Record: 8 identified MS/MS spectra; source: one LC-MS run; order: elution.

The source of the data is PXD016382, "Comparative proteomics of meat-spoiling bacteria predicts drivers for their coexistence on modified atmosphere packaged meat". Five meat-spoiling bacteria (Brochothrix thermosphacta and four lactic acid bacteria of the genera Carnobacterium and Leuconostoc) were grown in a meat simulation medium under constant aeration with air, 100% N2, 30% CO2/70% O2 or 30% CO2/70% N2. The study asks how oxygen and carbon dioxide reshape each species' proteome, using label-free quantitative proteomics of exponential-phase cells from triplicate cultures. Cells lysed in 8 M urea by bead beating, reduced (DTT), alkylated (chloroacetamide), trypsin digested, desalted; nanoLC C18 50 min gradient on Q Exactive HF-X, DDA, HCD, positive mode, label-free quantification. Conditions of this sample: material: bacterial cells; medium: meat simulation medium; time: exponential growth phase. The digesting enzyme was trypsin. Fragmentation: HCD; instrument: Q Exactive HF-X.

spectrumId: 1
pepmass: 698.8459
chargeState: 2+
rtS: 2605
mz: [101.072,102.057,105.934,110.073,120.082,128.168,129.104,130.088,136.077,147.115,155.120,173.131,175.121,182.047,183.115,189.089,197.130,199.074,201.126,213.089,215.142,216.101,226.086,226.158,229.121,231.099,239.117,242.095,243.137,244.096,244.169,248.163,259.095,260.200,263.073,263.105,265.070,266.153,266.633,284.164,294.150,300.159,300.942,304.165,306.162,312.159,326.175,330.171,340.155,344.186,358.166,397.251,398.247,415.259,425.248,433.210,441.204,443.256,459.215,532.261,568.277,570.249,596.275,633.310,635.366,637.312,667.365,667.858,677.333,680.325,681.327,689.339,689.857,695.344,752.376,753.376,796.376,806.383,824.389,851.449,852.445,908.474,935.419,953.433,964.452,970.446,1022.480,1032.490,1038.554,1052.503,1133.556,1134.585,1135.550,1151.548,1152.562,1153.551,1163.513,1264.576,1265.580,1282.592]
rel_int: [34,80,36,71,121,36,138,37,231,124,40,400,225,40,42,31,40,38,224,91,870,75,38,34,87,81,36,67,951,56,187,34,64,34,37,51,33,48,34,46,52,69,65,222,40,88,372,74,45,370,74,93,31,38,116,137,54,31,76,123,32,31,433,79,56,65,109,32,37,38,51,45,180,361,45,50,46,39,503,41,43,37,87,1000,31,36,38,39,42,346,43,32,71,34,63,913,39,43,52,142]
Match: IETVEEVYEER isolated at M+1, firm, 99%
Peak labels: Imm-E 102.057, Imm-Y 136.077, TV-CO internal 173.131, y1 175.121, TV-H2O internal 183.115, TV internal 201.126, ET-H2O internal 213.089, a2 215.142, VE internal 229.121, ET internal 231.099, b2 243.137, EE internal 259.095, y2 304.165, ETV-H2O internal 312.159, b3-H2O 326.175, ETV internal 330.171, VEE-H2O internal 340.155, b3 344.186, VEE internal 358.166, a4 415.259, b4-H2O 425.248, y3 433.210, b4 443.256, ETVE internal 459.215, y9-H2O^2+ 568.277, y4 596.275, y5-H2O 677.333, prec-H2O^2+ 689.339, y5 695.344, y6-H2O 806.383, y6 824.389, y7-H2O 935.419, y7 953.433, y8 1052.503, y9-H2O 1135.550, y9 1153.551, y10-H2O 1264.576, y10-NH3 1265.580, y10 1282.592

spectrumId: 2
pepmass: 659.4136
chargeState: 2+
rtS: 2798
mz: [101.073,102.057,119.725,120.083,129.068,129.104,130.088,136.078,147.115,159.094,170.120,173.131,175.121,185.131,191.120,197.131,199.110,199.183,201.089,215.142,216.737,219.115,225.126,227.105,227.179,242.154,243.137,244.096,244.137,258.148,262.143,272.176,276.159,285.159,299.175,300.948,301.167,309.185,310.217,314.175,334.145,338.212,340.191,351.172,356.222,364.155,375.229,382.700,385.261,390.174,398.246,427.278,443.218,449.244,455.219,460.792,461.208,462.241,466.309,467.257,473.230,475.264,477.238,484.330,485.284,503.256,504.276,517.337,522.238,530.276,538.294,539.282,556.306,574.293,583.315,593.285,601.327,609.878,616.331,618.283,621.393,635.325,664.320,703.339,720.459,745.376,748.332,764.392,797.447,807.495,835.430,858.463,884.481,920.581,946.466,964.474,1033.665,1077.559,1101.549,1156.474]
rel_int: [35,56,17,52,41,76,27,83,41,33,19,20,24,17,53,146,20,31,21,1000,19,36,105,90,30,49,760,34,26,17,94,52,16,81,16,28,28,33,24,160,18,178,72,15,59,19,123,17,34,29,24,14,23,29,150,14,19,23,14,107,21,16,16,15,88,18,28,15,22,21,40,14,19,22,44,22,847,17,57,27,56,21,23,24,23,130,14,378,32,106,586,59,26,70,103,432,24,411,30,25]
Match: VGQLLSVHVIPR, good, 90%
Peak labels: Imm-Q 101.073, a2 129.104, y1 175.121, y2 272.176, b3 285.159, y3 385.261, b4 398.246, y8^2+ 460.792, y4 484.330, y9^2+ 517.337, y11^2+ 609.878, y5 621.393, y6 720.459, y7 807.495, y8 920.581, y9 1033.665

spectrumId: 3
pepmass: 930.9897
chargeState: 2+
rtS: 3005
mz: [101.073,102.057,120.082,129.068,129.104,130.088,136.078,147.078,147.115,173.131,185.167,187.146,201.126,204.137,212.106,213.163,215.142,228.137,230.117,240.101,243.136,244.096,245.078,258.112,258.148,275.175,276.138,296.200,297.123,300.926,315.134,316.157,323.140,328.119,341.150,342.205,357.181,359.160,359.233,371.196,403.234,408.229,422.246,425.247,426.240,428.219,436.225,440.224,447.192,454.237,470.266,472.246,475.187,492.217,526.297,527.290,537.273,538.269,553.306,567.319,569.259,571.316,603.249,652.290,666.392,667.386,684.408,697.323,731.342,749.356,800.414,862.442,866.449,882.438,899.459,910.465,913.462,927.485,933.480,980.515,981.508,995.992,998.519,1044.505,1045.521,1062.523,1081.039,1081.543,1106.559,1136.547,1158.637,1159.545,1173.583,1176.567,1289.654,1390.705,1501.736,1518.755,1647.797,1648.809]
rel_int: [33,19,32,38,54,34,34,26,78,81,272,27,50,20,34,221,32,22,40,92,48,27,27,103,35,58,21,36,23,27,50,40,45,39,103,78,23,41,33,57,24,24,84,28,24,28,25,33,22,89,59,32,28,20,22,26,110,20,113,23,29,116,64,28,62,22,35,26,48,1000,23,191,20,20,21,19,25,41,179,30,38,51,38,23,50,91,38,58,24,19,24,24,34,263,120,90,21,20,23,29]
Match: VIEQTINEALPDDFQK isolated at M+1, firm, 99%
Peak labels: Imm-Q 101.073, Imm-E 102.057, Imm-F 120.082, y1-H2O 129.104, y1-NH3 130.088, y1 147.115, a2 185.167, TI-CO internal 187.146, QT-H2O internal 212.106, b2 213.163, TI internal 215.142, IN internal 228.137, QT internal 230.117, EQ-H2O internal 240.101, IE internal 243.136, NE internal 244.096, EQ internal 258.112, y2-NH3 258.148, y2 275.175, FQ internal 276.138, NEA-H2O internal 297.123, NEA internal 315.134, PDD internal 328.119, EQT-H2O internal 341.150, b3 342.205, INE internal 357.181, EQT internal 359.160, IEQ internal 371.196, y3 422.246, INEA internal 428.219, b4 470.266, IEQT internal 472.246, PDDF internal 475.187, y4 537.273, b5-H2O 553.306, b5 571.316, PDDFQ internal 603.249, b6-H2O 666.392, b6 684.408, y6-H2O 731.342, y6 749.356, y7 862.442, b8-NH3 910.465, b8 927.485, y8 933.480, b9-H2O 980.515, b9-NH3 981.508, b9 998.519, y9-H2O 1044.505, y9 1062.523, y10-NH3 1159.545, y10 1176.567, y11 1289.654, y12 1390.705, y13-NH3 1501.736, y13 1518.755, y14 1647.797, y14 M+1 1648.809

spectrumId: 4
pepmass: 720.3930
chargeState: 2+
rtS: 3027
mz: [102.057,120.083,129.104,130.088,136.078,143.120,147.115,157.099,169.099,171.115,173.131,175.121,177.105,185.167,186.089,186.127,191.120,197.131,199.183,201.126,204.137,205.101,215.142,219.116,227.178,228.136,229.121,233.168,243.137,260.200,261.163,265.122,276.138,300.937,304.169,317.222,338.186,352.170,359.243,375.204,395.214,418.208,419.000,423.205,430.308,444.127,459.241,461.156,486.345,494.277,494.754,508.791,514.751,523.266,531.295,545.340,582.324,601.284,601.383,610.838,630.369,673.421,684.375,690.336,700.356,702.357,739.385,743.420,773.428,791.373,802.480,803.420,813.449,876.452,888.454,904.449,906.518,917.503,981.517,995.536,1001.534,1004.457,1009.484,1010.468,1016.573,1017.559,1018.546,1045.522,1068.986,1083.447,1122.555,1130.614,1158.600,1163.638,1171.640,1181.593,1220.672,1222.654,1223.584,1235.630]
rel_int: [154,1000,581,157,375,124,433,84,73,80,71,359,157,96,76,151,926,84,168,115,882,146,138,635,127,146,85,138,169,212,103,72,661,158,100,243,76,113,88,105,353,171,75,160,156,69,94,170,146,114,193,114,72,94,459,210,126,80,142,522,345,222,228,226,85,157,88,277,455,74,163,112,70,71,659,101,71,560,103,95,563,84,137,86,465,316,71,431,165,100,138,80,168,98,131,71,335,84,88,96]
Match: AFGFVDEKDIIGK isolated at M+1, firm, 99%
Peak labels: Imm-E 102.057, Imm-F 120.083, y1-H2O 129.104, y1-NH3 130.088, IG-CO internal 143.120, y1 147.115, IG internal 171.115, FG-CO internal 177.105, y2-H2O 186.127, a2 191.120, II-CO internal 199.183, DI-CO internal 201.126, y2 204.137, FG internal 205.101, b2 219.116, II internal 227.178, DI internal 229.121, b3 276.138, GFV internal 304.169, y3 317.222, FGF internal 352.170, a4 395.214, b4 423.205, y4 430.308, y9^2+ 508.791, y5 545.340, y10^2+ 582.324, y11^2+ 610.838, y6 673.421, y12^2+ 684.375, y7 802.480, b8-H2O 876.452, y8 917.503, b9 1009.484, y9 1016.573, b10 1122.555, y10 1163.638, y11 1220.672, b11 1235.630

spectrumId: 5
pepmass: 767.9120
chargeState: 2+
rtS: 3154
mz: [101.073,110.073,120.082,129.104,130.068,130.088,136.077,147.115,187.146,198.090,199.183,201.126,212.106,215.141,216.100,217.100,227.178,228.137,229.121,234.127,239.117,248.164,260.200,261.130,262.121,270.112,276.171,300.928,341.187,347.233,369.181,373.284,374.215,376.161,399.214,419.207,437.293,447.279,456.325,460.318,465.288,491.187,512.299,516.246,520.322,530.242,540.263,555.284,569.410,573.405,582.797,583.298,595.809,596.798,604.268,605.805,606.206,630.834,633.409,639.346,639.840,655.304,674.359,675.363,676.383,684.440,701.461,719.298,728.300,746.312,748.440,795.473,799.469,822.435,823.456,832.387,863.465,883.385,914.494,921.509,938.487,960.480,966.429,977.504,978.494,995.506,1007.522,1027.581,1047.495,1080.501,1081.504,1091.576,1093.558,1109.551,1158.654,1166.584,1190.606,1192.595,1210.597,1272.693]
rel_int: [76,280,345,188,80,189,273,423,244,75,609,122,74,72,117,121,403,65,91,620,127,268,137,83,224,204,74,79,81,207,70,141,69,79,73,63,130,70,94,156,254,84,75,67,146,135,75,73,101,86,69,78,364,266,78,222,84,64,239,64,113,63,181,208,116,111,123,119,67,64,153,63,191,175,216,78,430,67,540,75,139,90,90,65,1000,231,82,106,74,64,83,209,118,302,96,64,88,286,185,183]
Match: NFNDDNIQLLVTK isolated at M+1, firm, 99%
Peak labels: Imm-Q 101.073, Imm-F 120.082, y1-H2O 129.104, y1-NH3 130.088, y1 147.115, a2 234.127, y2 248.164, b2 262.121, y3 347.233, b3 376.161, y4 460.318, b4 491.187, y5 573.405, y6-NH3 684.440, y6 701.461, y10 1158.654, y11 1272.693

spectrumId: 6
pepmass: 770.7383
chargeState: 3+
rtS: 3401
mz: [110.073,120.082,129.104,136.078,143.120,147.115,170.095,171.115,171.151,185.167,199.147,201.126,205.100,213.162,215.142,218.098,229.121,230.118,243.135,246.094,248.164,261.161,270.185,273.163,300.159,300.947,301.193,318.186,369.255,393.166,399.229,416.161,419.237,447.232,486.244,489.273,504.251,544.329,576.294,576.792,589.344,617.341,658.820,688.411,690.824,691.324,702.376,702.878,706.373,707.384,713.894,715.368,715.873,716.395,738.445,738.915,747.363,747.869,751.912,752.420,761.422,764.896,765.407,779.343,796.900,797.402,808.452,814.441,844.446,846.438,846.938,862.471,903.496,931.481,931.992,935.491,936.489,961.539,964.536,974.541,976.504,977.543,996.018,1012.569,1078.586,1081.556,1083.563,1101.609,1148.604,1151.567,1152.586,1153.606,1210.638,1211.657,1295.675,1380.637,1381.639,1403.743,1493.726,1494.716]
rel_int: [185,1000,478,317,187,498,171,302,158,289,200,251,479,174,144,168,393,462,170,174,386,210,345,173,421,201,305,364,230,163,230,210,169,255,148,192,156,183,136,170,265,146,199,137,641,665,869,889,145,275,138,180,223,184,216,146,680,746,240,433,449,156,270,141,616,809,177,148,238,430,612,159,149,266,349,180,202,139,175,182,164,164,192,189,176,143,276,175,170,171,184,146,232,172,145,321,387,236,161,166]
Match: FGIEGLVVIGGDGSYHGAM[+15.9949]ALTK isolated at M+2, firm, 99%
Peak labels: Imm-H 110.073, Imm-F 120.082, y1-H2O 129.104, Imm-Y 136.078, y1 147.115, b2 205.100, y2 248.164, GLV internal 270.185, GIE internal 300.159, b3 318.186, GLVV internal 369.255, EGLV internal 399.229, a4 419.237, b4 447.232, b5-H2O 486.244, b5 504.251, y11^2+ 576.294, y11^2+ M+1 576.792, a6 589.344, b6 617.341, y14-CH4SO^2+ 658.820, y14^2+ 690.824, y14^2+ M+1 691.324, y7 707.384, y15-CH4SO^2+ 715.368, y15-CH4SO^2+ M+1 715.873, y15^2+ 747.363, y15^2+ M+1 747.869, y16^2+ 796.900, y16^2+ M+1 797.402, y17-CH4SO^2+ 814.441, y8 844.446, y17^2+ 846.438, y17^2+ M+1 846.938, y19^2+ 931.481, y20^2+ 996.018, b22^2+ 1081.556, y11 1151.567, y14 1380.637, y14 M+1 1381.639, y15 1493.726

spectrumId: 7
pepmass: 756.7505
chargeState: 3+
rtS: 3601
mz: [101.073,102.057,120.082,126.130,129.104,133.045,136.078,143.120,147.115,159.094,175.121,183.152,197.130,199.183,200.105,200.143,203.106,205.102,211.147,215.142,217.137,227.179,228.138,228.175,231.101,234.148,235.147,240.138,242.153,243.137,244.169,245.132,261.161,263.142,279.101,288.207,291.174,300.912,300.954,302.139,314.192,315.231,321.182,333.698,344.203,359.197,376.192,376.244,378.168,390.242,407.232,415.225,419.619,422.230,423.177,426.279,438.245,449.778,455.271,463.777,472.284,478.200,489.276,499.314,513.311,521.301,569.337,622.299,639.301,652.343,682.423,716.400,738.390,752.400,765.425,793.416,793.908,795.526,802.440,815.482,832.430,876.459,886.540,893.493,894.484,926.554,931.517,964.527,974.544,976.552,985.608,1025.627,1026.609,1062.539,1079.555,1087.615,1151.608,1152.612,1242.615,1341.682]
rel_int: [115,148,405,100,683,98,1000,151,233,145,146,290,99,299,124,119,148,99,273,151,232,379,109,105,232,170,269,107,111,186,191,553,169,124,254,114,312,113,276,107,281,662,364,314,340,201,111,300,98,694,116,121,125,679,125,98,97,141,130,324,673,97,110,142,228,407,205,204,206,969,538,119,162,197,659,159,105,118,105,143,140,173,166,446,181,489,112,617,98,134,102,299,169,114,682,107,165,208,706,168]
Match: TEKIPLPFVYDAQIMVTSSK isolated at M+1, firm, 99%
Peak labels: Imm-Q 101.073, Imm-E 102.057, Imm-F 120.082, y1-H2O 129.104, Imm-Y 136.078, y1 147.115, IP-CO internal 183.152, AQ internal 200.105, a2 203.106, IP internal 211.147, PF-CO internal 217.137, b2 231.101, y2 234.148, VY-CO internal 235.147, QI internal 242.153, PF internal 245.132, VY internal 263.142, YD internal 279.101, y3 321.182, PFV internal 344.203, b3 359.197, VYD internal 378.168, b7^2+ 390.242, y4 422.230, y8-H2O^2+ 438.245, PLPF internal 455.271, b8^2+ 463.777, b4 472.284, YDAQ internal 478.200, b9^2+ 513.311, y5 521.301, b5 569.337, PFVYD internal 622.299, y6 652.343, b6 682.423, y7 765.425, y14^2+ 793.416, y8-NH3 876.459, y8 893.493, b8 926.554, y9 964.527, y10 1079.555, y11 1242.615, y12 1341.682

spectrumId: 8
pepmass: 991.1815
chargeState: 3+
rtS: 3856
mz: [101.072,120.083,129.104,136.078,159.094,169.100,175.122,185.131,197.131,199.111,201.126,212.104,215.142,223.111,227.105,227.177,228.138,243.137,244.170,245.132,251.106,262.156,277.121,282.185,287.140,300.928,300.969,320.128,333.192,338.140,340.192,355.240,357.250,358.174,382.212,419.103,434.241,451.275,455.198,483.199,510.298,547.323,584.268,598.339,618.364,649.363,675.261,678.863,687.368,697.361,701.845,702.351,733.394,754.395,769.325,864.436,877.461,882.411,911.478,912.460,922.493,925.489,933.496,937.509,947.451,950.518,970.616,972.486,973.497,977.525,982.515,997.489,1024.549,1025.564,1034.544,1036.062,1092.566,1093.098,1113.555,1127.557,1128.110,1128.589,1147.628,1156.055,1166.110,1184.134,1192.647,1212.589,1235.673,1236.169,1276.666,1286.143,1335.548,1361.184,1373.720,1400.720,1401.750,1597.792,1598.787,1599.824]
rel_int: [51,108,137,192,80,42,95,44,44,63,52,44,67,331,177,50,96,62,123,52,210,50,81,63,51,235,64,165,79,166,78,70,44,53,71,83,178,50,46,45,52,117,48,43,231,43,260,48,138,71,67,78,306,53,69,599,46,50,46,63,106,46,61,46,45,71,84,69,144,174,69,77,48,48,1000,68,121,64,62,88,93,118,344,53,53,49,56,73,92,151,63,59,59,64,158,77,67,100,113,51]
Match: SYSYSQALNILKDNPEIGIMDAITASR isolated at M+1, firm, 98%
Peak labels: Imm-Q 101.072, Imm-Y 136.078, y1 175.122, AL internal 185.131, IT-H2O internal 197.131, PE-CO internal 199.111, NP internal 212.104, IT internal 215.142, a2 223.111, PE internal 227.105, IL internal 227.177, LN internal 228.138, EI internal 243.137, y2-NH3 245.132, b2 251.106, y2 262.156, SQA internal 287.140, b3-H2O 320.128, y3 333.192, b3 338.140, PEI internal 340.192, KDN internal 358.174, y4 434.241, b4-H2O 483.199, PEIGI internal 510.298, y5 547.323, y6 618.364, y13-NH3^2+ 678.863, y13^2+ 687.368, y7 733.394, b7-H2O 769.325, y8 864.436, b8-H2O 882.411, b16^2+ 912.460, y17^2+ 922.493, y9 977.525, b18^2+ 997.489, y10 1034.544, y19^2+ 1036.062, b10 1127.557, y21^2+ 1128.110, y11 1147.628, b22^2+ 1212.589, y23^2+ 1235.673, y23^2+ M+1 1236.169, y12 1276.666, y13 1373.720, b14 1597.792, b14 M+1 1598.787